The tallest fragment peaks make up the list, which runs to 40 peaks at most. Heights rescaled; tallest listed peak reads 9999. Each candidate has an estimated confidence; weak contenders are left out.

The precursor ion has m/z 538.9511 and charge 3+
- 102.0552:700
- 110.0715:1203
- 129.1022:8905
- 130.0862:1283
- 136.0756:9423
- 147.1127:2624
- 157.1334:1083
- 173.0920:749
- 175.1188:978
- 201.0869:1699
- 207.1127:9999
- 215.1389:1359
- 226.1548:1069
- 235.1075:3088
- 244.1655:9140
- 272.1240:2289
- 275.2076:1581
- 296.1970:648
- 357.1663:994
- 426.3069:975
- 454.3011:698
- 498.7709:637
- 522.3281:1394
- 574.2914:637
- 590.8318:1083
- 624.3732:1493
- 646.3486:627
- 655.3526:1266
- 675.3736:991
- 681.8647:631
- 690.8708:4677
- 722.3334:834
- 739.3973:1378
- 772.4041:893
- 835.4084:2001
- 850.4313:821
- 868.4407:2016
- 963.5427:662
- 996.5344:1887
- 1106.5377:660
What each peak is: y1 at 147.11, y2 at 275.21, y5 at 624.37, y6 at 739.40, y7 at 868.44, y8 at 996.53, y8 2+ at 498.77, y10 2+ at 590.83, y11 2+ at 655.35, y12 2+ at 690.87, y13 2+ at 772.40, b2 at 235.11, y1-H2O at 129.10, y1-NH3 at 130.09, y7-H2O at 850.43, y11-H2O 2+ at 646.35, y12-H2O 2+ at 681.86, a2 at 207.11, internal AE-CO at 173.09, internal AE at 201.09, internal AEA at 272.12, imm. E at 102.06, imm. Y at 136.08
Likeliest peptide: AYAEALKEN[Deamidated]SYVKK
Match confidence: very strong
Error: +0.9 ppm | Backbone bonds with an ion: 10 of 13 | Protein's organism: Homo sapiens | Stretches of unproven order: A5-L6, S10-V12

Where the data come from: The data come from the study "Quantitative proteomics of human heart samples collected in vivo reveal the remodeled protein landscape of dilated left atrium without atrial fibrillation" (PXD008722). The sample analysed here came from Homo sapiens. Conditions of this sample: material: right atrium biopsy; clinical group: mitral valve regurgitation; fraction: 1. Digested with trypsin. Instrument: Q Exactive; fragmentation: HCD.